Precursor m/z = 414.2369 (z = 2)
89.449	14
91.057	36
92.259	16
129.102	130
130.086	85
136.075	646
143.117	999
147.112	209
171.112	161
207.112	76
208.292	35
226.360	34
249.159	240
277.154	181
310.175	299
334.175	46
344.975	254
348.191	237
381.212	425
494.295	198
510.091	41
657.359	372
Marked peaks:
mz,ion
143.12,a2
136.08,imm Y
381.21,y3
657.36,y5
310.18,y2
249.16,LY-CO internal
348.19,YIA internal
147.11,y1
494.30,y4
277.15,LY internal
171.11,b2
129.10,y1-H2O
130.09,y1-NH3
334.18,b3
Peptide candidates:
1) GLYIAYK (99%)
Formula: C41H62N8O10; Calculated mass: 826.4589 Da; Error: +0.4 ppm; Measured neutral mass: 826.459 Da

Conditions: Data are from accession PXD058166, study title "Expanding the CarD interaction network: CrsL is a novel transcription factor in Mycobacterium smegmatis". Taxonomy: Mycolicibacterium smegmatis. Sample conditions: material: cells; genotype: CarD-FLAG; treatment: anhydrotetracycline induction; dose: 1 ng/mL anhydrotetracycline; time: exponential phase (6 h); medium: Middlebrook 7H9 with 0.2% glycerol and 0.05% Tween 80; extract: anti-FLAG immunoprecipitation eluate. Proteins were subjected to digestion with trypsin. Fragmentation was carried out by HCD, with Orbitrap Fusion Lumos as the instrument.